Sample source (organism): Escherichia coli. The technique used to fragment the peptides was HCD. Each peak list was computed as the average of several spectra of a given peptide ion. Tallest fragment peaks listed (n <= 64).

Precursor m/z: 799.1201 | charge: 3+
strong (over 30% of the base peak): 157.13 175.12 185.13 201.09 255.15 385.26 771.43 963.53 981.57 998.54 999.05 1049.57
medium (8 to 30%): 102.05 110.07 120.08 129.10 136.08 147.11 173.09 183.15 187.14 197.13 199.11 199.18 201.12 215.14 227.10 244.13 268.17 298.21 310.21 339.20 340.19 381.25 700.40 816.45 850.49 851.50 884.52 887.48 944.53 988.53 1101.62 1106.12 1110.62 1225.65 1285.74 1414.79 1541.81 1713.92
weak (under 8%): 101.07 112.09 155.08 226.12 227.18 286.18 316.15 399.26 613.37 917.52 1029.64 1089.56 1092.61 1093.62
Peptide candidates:
1) ALLTAPELLLLDEPLASLDIPR and a sodium ion in place of a proton (+21.982 Da), position not fixed by the fragments, 0.99
Protein: Molybdenum import ATP-binding protein ModC (modC, P09833)
Ions assigned: 175.12 = y1; 385.26 = y3; 613.37 = y5; 700.40 = y6; 771.43 = y7; 884.52 = y8; 981.57 = y9; 1110.62 = y10; 1225.65 = y11; 963.53 = y17(2+); 999.05 = y18(2+); 1049.57 = y19(2+); 1106.12 = y20(2+); 185.13 = b2; 298.21 = b3; 399.26 = b4; 944.53 = b9; 1285.74 = b12; 1414.79 = b13; 255.15 = y2-NH3; 1092.61 = y10-H2O; 381.25 = b4-H2O; 157.13 = a2; 155.08 = int(TA-H2O); 173.09 = int(TA); 187.14 = int(LT-CO); 197.13 = int(LT-H2O); 199.11 = int(EP-CO); 199.18 = int(LL-CO); 201.12 = int(SL); 215.14 = int(LT); 227.10 = int(EP); 227.18 = int(LL); 268.17 = int(LTA-H2O); 286.18 = int(LTA); 316.15 = int(SLD); 340.19 = int(EPL); 102.05 = immonium E; 112.09 = immonium R-NH3; 1093.62 = y10-H2O 13C